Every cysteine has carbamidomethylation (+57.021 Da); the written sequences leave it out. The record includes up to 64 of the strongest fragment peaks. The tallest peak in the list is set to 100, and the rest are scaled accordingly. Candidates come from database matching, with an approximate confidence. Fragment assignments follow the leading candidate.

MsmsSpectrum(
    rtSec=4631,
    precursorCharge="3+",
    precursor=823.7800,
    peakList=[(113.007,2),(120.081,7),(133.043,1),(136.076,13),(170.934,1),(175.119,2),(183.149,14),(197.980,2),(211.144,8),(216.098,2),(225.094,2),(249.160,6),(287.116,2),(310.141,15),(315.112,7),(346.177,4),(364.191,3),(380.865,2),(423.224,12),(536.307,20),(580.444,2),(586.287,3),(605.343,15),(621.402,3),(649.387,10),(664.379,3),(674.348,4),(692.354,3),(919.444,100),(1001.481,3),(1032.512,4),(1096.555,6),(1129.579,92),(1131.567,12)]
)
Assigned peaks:
ion	m/z
imm. F	120.08
imm. C(cam)	133.04
imm. Y	136.08
y1+	175.12
internal LP-CO	183.15
internal LP	211.14
internal GGT	216.10
a2+	249.16
internal PPD	310.14
internal PGC	315.11
b3-H2O+	346.18
b3+	364.19
internal PPDL	423.22
internal PPDLL	536.31
y5+	605.34
internal PPDLLL	649.39
b7-H2O+	674.35
b7+	692.35
y8+	919.44
b10+	1001.48
y9+	1032.51
b11-H2O+	1096.56
y10+	1129.58
First choice: LYSLGGTPPDLLLPLPGCPFVSR
Confidence: highly likely
PTMs: only the fixed ones | Cleavages seen: 8 of 22 | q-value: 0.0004 | From protein: Peptide ABC transporter ATPase (TPE_2089, S6A1C2) | Location: 273-295 | Measured neutral mass: 2468.318 Da

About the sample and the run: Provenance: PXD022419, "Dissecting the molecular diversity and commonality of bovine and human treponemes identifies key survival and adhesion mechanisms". Experimental condition: organism: Treponema pedis; material: cell pellet. Protease for the digest: trypsin. Instrument: Q Exactive.